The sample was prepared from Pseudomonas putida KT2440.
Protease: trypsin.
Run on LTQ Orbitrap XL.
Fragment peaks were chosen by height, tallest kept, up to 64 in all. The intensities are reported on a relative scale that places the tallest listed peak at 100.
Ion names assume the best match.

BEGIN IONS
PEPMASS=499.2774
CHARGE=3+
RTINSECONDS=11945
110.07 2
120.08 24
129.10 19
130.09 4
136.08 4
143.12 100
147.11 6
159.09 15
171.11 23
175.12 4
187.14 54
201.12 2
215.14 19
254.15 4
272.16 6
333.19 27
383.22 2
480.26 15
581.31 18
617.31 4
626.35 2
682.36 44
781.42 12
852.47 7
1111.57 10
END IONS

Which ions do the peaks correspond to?
147.11 y1 +K, 333.19 y2 +W, 480.26 y3 +F, 581.31 y4 +T, 682.36 y5 +T, 781.42 y6 +V, 1111.57 y10, 171.11 b2 +GI, 272.16 b3 +T, 129.10 y1-H2O, 130.09 y1-NH3, 254.15 b3-H2O, 626.35 b7-H2O, 143.12 a2, 187.14 int(IT-CO), 201.12 int(VT), 215.14 int(IT), 120.08 F immonium, 159.09 W immonium

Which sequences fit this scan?
GITITSAAVTTFWK (0.99)

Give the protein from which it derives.
Elongation factor G 1 (fusA, Q88QN8), residues 60 to 73.

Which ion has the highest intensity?
m/z 143.12 represents a2, namely the first 2 residues (GI), charge 1+, minus CO.

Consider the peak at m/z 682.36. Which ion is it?
m/z: 682.36 | Ion: y5 | Description: the last 5 residues (TTFWK), charge 1+